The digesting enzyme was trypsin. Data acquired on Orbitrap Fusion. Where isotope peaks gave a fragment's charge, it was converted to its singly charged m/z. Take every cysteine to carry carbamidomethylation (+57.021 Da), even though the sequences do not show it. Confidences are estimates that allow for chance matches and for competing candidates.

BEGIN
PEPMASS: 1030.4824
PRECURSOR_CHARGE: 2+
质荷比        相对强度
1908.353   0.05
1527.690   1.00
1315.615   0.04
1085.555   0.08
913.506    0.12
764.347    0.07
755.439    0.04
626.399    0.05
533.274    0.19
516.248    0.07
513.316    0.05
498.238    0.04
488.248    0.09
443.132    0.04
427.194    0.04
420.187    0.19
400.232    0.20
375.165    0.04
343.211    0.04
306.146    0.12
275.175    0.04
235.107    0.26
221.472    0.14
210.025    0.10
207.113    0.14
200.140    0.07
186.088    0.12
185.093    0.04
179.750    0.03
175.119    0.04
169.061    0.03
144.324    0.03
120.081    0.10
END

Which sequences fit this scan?
SFANLPDDDGDSAELLGPAR (0.99)

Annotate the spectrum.
120.081 is imm(F) | 175.119 is y1 | 186.088 is int. AN | 207.113 is a2 | 235.107 is b2 | 306.146 is b3 | 343.211 is y3 | 400.232 is y4 | 420.187 is b4 | 513.316 is y5 | 516.248 is b5-NH3 | 533.274 is b5 | 626.399 is y6 | 755.439 is y7 | 764.347 is y15++ | 913.506 is y9 | 1085.555 is y11 | 1315.615 is y13 | 1527.690 is y15

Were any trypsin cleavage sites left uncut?
None were missed.